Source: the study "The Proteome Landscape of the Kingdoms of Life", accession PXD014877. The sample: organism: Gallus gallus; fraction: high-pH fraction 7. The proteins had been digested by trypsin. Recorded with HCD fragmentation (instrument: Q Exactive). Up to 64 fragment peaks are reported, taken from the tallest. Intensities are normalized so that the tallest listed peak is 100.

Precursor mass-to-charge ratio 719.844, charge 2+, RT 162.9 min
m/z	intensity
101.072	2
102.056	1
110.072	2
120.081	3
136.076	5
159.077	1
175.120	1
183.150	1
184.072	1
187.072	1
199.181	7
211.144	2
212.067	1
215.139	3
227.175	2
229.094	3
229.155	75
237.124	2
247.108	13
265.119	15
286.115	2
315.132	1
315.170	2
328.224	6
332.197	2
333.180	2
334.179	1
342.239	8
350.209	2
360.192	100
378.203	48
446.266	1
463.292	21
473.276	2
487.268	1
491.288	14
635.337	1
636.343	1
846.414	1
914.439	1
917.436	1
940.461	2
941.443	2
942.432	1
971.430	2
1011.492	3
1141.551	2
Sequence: NNGAGYFVEHLAF
Confidence in the match: 0.65
Also possible: none found
Precursor neutral mass: 1437.673 Da
Marked peaks:
102.056,E immonium
110.072,H immonium
120.081,F immonium
136.076,Y immonium
212.067,b2-NH3
229.094,b2
237.124,y2
286.115,b3
332.197,y3-H2O
350.209,y3
487.268,y4